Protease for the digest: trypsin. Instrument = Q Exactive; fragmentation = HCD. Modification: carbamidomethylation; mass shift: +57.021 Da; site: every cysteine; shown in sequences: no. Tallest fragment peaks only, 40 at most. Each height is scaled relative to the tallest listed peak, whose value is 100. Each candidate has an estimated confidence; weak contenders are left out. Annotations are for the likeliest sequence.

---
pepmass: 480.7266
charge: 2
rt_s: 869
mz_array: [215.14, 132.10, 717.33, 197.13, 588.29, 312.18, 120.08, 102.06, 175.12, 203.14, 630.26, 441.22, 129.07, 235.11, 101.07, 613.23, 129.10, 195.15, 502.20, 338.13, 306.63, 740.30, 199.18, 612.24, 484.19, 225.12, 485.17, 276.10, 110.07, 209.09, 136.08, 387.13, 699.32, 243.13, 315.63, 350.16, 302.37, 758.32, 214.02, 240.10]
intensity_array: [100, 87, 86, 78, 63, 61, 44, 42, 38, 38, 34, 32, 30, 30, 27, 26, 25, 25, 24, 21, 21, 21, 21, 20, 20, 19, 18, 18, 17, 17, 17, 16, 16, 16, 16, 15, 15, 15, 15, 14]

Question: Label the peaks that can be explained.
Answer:
132.10  y1
203.14  y2
502.20  b4
630.26  b5
758.32  b6
209.09  b2-NH3
338.13  b3-NH3
484.19  b4-H2O
485.17  b4-NH3
612.24  b5-H2O
613.23  b5-NH3
740.30  b6-H2O
101.07  a1
102.06  immonium E

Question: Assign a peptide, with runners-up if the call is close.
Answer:
1. QPEM(ox)QQAL	99%

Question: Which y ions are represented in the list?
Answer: y1 and y2.

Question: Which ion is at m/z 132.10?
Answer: The ion y1 gives the peak at m/z 132.10; it corresponds to the last residue (L), charge 1+.